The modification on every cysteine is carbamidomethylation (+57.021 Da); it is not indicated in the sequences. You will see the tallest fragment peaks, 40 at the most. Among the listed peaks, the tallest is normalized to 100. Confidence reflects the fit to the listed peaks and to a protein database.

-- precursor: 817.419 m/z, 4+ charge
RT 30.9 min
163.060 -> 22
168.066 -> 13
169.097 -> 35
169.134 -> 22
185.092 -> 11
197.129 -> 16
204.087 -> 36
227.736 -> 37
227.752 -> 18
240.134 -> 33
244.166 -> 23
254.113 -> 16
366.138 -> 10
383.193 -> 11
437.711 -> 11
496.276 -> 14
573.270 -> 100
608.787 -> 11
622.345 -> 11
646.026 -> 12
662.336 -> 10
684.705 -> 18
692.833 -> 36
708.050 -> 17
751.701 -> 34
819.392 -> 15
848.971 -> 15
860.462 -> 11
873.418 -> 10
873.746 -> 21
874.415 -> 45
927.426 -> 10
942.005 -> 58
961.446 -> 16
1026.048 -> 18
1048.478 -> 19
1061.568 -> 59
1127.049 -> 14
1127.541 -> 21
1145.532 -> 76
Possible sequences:
* ADPVLLN[Deamidated]NHSNLKPAPTVPAAPSSPDTTSEPK - 0.30
* ADPVLLNN[Deamidated]HSNLKPAPTVPAAPSSPDTTSEPK - 0.30
* ADPVLLNNHSN[Deamidated]LKPAPTVPAAPSSPDTTSEPK - 0.25
Localization is not certain.
Peak identities for the first candidate:
y11²⁺ 573.270
y11 1145.532
b21²⁺ 1061.568
b18²⁺ 942.005
y8 874.415
y14²⁺ 692.833
internal PA 169.097
internal PAA 240.134
y2 244.166
internal PV-CO 169.134
y10 1048.478
b20²⁺ 1026.048
b21³⁺ 708.050
internal PV 197.129
y9 961.446
b5 496.276
internal PS 185.092
y12²⁺ 608.787
y8²⁺ 437.711
b4 383.193
y6 662.336

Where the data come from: Cleaved with trypsin. Tandem mass spectra were obtained by HCD.